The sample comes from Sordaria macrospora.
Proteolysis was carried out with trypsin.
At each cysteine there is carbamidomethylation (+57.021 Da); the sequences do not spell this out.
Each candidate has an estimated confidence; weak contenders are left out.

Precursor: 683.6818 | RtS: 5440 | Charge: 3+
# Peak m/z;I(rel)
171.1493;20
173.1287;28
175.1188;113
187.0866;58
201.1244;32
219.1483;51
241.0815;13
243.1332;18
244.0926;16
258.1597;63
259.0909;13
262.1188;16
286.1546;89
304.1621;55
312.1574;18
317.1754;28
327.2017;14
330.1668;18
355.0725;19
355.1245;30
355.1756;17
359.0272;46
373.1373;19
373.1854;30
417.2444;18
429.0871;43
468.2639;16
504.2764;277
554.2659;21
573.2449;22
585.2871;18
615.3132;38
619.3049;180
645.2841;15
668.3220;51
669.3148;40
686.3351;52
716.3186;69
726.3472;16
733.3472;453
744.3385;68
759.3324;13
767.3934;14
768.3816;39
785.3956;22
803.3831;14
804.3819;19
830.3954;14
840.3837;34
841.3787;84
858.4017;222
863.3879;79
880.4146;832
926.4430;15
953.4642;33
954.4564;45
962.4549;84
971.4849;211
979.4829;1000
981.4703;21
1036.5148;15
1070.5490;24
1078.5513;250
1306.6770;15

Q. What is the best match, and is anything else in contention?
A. VWSLEENLVVFNDSLER (prob. 99%)

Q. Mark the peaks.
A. int. SL-CO = 173.1287; y1 = 175.1188; int. SL = 201.1244; int. EE-H2O = 241.0815; int. LE = 243.1332; int. EN = 244.0926; a2 = 258.1597; int. EE = 259.0909; int. FN = 262.1188; b2 = 286.1546; y2 = 304.1621; int. SLE-H2O = 312.1574; int. NLV = 327.2017; int. SLE = 330.1668; int. EEN-H2O = 355.1245; b3-H2O = 355.1756; int. EEN = 373.1373; b3 = 373.1854; y3 = 417.2444; b4-H2O = 468.2639; y4 = 504.2764; b5 = 615.3132; y5 = 619.3049; y6-NH3 = 716.3186; b6-H2O = 726.3472; y6 = 733.3472; b7-H2O = 840.3837; b7-NH3 = 841.3787; b7 = 858.4017; y7-NH3 = 863.3879; y7 = 880.4146; b8-H2O = 953.4642; b8-NH3 = 954.4564; y8-NH3 = 962.4549; b8 = 971.4849; y8 = 979.4829; b9 = 1070.5490; y9 = 1078.5513

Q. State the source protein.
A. Ubiquitin-activating enzyme E1-like (SMACR_07257, A0A8S8ZMW9), residues 329 to 345.